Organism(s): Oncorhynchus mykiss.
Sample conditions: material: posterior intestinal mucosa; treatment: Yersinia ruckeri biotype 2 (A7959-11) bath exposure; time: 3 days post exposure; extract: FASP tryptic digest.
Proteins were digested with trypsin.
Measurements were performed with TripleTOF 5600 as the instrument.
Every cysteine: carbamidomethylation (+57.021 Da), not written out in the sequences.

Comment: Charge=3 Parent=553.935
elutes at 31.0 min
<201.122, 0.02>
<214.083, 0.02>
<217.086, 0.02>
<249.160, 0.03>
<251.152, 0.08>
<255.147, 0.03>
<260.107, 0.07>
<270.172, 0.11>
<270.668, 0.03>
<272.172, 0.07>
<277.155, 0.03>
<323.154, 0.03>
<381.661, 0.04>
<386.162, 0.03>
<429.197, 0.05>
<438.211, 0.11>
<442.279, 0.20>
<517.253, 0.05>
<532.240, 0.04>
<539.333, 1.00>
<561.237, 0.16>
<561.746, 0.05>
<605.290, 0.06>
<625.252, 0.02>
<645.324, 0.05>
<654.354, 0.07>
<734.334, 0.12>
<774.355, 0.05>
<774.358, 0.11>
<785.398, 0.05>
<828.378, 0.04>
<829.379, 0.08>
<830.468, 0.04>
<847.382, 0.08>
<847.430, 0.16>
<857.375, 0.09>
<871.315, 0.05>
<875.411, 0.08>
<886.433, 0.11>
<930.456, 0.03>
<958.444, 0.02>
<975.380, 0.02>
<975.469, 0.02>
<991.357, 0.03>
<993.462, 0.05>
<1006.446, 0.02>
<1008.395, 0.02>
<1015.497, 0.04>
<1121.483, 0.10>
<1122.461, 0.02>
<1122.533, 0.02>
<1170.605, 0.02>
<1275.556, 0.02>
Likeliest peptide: IHEHQETMDPGIPR (99%)
Modified residues: none
Calculated mass: 1658.7835 Da
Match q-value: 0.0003
From protein: unspecific monooxygenase (LOC110489891, A0A8C7VI77)
Residues: 249-262
Organism: Oncorhynchus mykiss
Measured neutral mass: 1658.783 Da
Matched peaks: 539.333 y5; 442.279 y4; 561.237 b9^2+; 734.334 b13-H2O^2+; 886.433 y8; 438.211 b7^2+; 270.172 y5^2+; 1121.483 b9; 857.375 b7-H2O; 251.152 b2; 875.411 b7; 272.172 y2; 654.354 y6; 774.355 b6; 429.197 b7-H2O^2+; 517.253 b4; 785.398 y7; 1015.497 y9; 323.154 b5^2+; 255.147 y2-NH3; 1006.446 b8; 1275.556 b11